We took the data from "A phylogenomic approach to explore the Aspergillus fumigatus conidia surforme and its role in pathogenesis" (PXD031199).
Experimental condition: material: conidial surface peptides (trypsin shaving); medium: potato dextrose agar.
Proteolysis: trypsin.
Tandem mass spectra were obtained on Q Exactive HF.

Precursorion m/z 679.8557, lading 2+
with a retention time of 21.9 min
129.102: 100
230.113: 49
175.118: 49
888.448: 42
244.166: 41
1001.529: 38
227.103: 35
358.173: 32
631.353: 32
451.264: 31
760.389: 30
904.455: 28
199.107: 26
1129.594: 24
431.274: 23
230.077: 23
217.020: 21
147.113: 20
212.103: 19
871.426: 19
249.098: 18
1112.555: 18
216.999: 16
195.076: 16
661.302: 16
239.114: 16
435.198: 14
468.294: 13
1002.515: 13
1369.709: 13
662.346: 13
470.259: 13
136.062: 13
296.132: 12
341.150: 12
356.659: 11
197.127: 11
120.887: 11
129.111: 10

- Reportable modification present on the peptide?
  None to report.

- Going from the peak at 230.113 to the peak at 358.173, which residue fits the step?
  The gap equals 128.060 and corresponds to glutamine (Q), which has a residue mass of 128.059.

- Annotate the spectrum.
  y1 = 175.118, y3 = 431.274, y5 = 631.353, y6 = 760.389, y7 = 888.448, y8 = 1001.529, y9 = 1129.594, b2 = 230.113, b3 = 358.173, y7-NH3 = 871.426, y9-NH3 = 1112.555, b2-H2O = 212.103, b3-NH3 = 341.150

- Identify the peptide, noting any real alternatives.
  TQQLQEAEKQR
Probability correct: 0.99
Not ruled out: n/a

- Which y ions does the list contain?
  y1, y3, y5, y6, y7, y8 and y9.

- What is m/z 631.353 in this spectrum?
  At m/z 631.353: y5, corresponding to the last 5 residues (AEKQR), charge 1+.

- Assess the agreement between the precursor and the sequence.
  m/z (calc) = 679.8548; error = +1.4 ppm.

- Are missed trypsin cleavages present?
  Yes; the enzyme missed 1, after K9.